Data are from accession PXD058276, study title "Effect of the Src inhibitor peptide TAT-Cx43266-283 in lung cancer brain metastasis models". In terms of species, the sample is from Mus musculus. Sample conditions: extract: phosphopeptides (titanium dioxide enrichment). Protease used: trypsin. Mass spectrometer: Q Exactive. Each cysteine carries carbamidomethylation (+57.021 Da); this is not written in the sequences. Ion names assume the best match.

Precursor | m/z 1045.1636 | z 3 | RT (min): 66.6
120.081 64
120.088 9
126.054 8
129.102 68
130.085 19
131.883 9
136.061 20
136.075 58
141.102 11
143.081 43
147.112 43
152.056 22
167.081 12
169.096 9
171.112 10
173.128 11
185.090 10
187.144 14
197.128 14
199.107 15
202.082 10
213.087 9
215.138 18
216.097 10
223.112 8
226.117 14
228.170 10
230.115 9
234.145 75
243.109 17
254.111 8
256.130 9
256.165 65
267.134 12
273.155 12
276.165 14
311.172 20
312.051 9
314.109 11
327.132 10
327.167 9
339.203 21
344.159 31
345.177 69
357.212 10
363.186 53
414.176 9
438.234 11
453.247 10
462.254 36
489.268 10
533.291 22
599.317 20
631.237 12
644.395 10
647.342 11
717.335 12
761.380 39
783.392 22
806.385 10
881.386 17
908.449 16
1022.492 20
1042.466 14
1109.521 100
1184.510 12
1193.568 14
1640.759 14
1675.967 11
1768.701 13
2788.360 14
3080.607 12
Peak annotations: {"y10": 1109.521, "y2": 234.145, "y3-H2O": 345.177, "y1-H2O": 129.102, "b2": 256.165, "immonium F": 120.081, "immonium Y": 136.075, "y3": 363.186, "y1": 147.112, "b1": 143.081, "y7": 761.380, "y4": 462.254, "y5": 533.291, "b3-H2O": 339.203, "y9": 1022.492, "b5": 599.317, "y1-NH3": 130.085, "int. IT": 215.138, "int. NQ": 243.109, "y8": 908.449, "int. PT": 199.107, "int. IT-H2O": 197.128, "int. IT-CO": 187.144, "int. SP-H2O": 167.081, "y6": 647.342, "a2": 228.170, "b3": 357.212, "int. GL": 171.112, "int. TN": 216.097, "b4-H2O": 453.247, "int. SP": 185.090, "int. NS": 202.082, "int. PTG": 256.130}
Candidate: [+43.0058]-VITNQYNSPTGLYSSENISNFNNAVESK (confidence 90%)
Mods: carbamylation on the N-terminus | Formula: C134H205N37O50 | Precursor mass error: +1.7 ppm | Backbone bonds with an ion: 14 of 27 | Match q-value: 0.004 | Protein match: PDZ and LIM domain protein 1 (Pdlim1, O70400) | Protein positions: 137-164 | Protein's organism: Mus musculus | Residues whose order the peaks leave open: N4-Q5, Y6-I18